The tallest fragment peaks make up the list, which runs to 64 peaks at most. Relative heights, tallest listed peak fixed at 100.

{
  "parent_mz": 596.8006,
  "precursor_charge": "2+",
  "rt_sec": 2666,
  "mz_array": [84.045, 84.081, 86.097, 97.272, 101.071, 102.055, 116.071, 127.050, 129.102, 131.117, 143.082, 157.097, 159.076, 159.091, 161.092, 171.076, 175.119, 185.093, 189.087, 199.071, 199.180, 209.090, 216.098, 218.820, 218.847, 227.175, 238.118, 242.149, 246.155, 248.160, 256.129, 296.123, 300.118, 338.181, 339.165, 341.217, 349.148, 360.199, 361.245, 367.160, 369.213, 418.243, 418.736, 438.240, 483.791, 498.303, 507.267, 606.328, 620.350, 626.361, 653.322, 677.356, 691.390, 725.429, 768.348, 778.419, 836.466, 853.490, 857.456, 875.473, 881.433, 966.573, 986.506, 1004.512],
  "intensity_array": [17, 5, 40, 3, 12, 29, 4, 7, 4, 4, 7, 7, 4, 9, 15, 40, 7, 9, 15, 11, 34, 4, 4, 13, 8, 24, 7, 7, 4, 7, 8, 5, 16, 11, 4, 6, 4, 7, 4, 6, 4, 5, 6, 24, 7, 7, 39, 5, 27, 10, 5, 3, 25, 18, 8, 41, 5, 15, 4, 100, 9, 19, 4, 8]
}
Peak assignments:
| m/z | ion |
|---|---|
| 84.045 | immonium E-H2O |
| 86.097 | immonium L/I |
| 102.055 | immonium E |
| 157.097 | internal-PS-CO |
| 159.076 | internal-SA |
| 161.092 | a2+ |
| 171.076 | b2-H2O+ |
| 175.119 | y1+ |
| 185.093 | internal-PS |
| 189.087 | b2+ |
| 238.118 | internal-PSA-H2O |
| 246.155 | y2+ |
| 256.129 | internal-PSA |
| 300.118 | b3-H2O+ |
| 360.199 | y3+ |
| 369.213 | internal-PSAI |
| 438.240 | y8++ |
| 507.267 | y4+ |
| 620.350 | y5+ |
| 691.390 | y6+ |
| 778.419 | y7+ |
| 857.456 | y8-H2O+ |
| 875.473 | y8+ |
| 986.506 | y9-H2O+ |
| 1004.512 | y9+ |
Assignment: TSEPSAIFNAR
Match confidence: 0.99
Calculated monoisotopic mass: 1191.5884 Da
Error: -1.5 ppm
Intensity explained: 61%
Species: Drosophila melanogaster
Stretches of unproven order: T1-S2

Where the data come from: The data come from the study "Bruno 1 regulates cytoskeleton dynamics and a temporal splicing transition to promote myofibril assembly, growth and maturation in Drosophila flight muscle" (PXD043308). The sample material stems from Drosophila melanogaster. Sample conditions: material: flight muscle. enzyme=trypsin. The instrument in this experiment was Q Exactive HF; ions were fragmented by HCD.